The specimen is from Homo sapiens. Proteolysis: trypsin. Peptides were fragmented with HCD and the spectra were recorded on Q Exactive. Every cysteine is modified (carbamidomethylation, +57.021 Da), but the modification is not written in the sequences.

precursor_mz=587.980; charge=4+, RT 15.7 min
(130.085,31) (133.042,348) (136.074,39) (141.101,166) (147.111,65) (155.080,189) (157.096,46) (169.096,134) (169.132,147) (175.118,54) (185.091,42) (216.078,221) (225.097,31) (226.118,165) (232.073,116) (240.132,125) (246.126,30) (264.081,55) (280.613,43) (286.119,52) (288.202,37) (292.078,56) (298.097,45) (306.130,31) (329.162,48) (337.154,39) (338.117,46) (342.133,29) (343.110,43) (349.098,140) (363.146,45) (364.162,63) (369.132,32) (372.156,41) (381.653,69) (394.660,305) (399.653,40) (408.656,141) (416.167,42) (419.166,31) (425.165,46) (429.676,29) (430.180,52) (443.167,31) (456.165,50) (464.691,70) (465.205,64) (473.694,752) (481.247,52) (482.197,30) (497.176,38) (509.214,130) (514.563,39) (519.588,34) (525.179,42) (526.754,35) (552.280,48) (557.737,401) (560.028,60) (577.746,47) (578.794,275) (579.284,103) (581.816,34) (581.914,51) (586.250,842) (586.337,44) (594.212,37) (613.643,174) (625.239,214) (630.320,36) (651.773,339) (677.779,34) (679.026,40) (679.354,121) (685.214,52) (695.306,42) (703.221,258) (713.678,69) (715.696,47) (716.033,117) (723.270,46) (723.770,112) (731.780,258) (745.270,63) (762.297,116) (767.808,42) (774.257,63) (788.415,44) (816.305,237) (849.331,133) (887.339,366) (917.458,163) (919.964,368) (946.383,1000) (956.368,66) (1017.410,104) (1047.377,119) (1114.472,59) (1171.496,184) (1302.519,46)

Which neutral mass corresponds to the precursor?
Taking the proton mass 1.00728 off the m/z and then multiplying by 4 gives 2347.891 Da.

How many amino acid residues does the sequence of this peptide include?
Number of residues: 21.

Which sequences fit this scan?
ACHSSCLACMGPAPSHCTGCK (confidence 99%)

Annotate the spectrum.
130.085 -> y1-17 | 133.042 -> Imm-C(cam) | 141.101 -> internal PA-28 | 147.111 -> y1 | 155.080 -> internal GP | 157.096 -> internal PS-28 | 169.096 -> internal PA | 185.091 -> internal PS | 225.097 -> internal HS | 226.118 -> internal GPA | 232.073 -> b2 | 264.081 -> internal CM-28 | 286.119 -> internal MGP | 292.078 -> internal CM | 298.097 -> internal CH | 343.110 -> b6-18^2 | 349.098 -> internal CMG | 364.162 -> y3 | 369.132 -> b3 | 372.156 -> y10^3 | 381.653 -> y6^2 | 399.653 -> b7-18^2 | 408.656 -> b7^2 | 416.167 -> y7-18^2 | 425.165 -> y7^2 | 456.165 -> b4 | 464.691 -> y8-18^2 | 465.205 -> y4 | 473.694 -> y8^2 | 509.214 -> y9^2 | 525.179 -> b5-18 | 557.737 -> y10^2 | 586.250 -> y11^2 | 625.239 -> y5 | 651.773 -> y12^2 | 685.214 -> b6-18 | 703.221 -> b6 | 723.270 -> y13-17^2 | 731.780 -> y13^2 | 745.270 -> y6-17 | 762.297 -> y6 | 816.305 -> b7 | 849.331 -> y7 | 887.339 -> b8 | 946.383 -> y8 | 1017.410 -> y9 | 1047.377 -> b9 | 1114.472 -> y10 | 1171.496 -> y11 | 1302.519 -> y12

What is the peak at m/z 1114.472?
The peak at m/z 1114.472 is y10: the last 10 residues (PAPSHCTGCK), charge 1+.

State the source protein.
Extracellular matrix organizing protein FRAS1 (FRAS1, Q86XX4), residues 654 to 674.

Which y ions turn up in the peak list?
y1, y3, y4, y5, y6, y7, y8, y9, y10, y11, y12 and y13.

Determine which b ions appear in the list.
b2, b3, b4, b6, b7, b8 and b9.